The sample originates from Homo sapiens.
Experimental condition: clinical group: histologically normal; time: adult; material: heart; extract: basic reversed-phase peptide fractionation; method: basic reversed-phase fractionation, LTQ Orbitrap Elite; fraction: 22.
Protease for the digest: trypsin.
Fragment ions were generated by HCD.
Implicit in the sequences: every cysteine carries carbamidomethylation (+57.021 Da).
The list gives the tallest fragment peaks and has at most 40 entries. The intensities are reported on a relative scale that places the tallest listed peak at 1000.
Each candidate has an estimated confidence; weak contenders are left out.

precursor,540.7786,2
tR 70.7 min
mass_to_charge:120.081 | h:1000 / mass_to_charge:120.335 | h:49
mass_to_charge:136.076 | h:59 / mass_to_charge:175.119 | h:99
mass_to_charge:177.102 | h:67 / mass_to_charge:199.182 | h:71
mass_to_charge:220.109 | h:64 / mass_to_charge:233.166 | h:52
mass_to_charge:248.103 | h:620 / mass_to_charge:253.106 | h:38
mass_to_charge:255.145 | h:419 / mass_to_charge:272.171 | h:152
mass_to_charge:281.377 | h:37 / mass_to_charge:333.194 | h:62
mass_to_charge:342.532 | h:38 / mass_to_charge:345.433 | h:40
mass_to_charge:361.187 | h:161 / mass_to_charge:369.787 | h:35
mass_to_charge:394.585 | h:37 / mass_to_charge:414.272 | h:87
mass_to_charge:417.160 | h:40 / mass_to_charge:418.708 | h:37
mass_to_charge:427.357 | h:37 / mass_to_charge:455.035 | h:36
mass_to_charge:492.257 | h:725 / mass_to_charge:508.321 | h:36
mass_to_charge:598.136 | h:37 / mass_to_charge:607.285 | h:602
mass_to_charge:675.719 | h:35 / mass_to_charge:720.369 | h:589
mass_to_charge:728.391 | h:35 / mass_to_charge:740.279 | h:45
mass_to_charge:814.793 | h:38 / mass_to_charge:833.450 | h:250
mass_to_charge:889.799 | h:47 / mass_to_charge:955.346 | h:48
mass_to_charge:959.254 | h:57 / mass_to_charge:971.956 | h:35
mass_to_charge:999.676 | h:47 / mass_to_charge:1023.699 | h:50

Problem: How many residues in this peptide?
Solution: Number of residues: 9.

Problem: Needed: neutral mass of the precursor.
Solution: First m/z − 1.00728, then × 2: 1079.543 Da.

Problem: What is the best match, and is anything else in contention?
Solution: [+43.0058]-GFLIDGYPR (99%)

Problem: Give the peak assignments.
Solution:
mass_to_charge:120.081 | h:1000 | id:Imm-F / mass_to_charge:120.335 | h:49 | id:unknown
mass_to_charge:136.076 | h:59 | id:Imm-Y / mass_to_charge:175.119 | h:99 | id:y1
mass_to_charge:177.102 | h:67 | id:unknown / mass_to_charge:199.182 | h:71 | id:unknown
mass_to_charge:220.109 | h:64 | id:a2 / mass_to_charge:233.166 | h:52 | id:unknown
mass_to_charge:248.103 | h:620 | id:b2 / mass_to_charge:253.106 | h:38 | id:unknown
mass_to_charge:255.145 | h:419 | id:y2-NH3 / mass_to_charge:272.171 | h:152 | id:y2
mass_to_charge:281.377 | h:37 | id:unknown / mass_to_charge:333.194 | h:62 | id:a3
mass_to_charge:342.532 | h:38 | id:unknown / mass_to_charge:345.433 | h:40 | id:unknown
mass_to_charge:361.187 | h:161 | id:b3 / mass_to_charge:369.787 | h:35 | id:unknown
mass_to_charge:394.585 | h:37 | id:unknown / mass_to_charge:414.272 | h:87 | id:unknown
mass_to_charge:417.160 | h:40 | id:unknown / mass_to_charge:418.708 | h:37 | id:unknown
mass_to_charge:427.357 | h:37 | id:unknown / mass_to_charge:455.035 | h:36 | id:unknown
mass_to_charge:492.257 | h:725 | id:y4 / mass_to_charge:508.321 | h:36 | id:unknown
mass_to_charge:598.136 | h:37 | id:unknown / mass_to_charge:607.285 | h:602 | id:y5
mass_to_charge:675.719 | h:35 | id:unknown / mass_to_charge:720.369 | h:589 | id:y6
mass_to_charge:728.391 | h:35 | id:unknown / mass_to_charge:740.279 | h:45 | id:unknown
mass_to_charge:814.793 | h:38 | id:unknown / mass_to_charge:833.450 | h:250 | id:y7
mass_to_charge:889.799 | h:47 | id:unknown / mass_to_charge:955.346 | h:48 | id:unknown
mass_to_charge:959.254 | h:57 | id:unknown / mass_to_charge:971.956 | h:35 | id:unknown
mass_to_charge:999.676 | h:47 | id:unknown / mass_to_charge:1023.699 | h:50 | id:unknown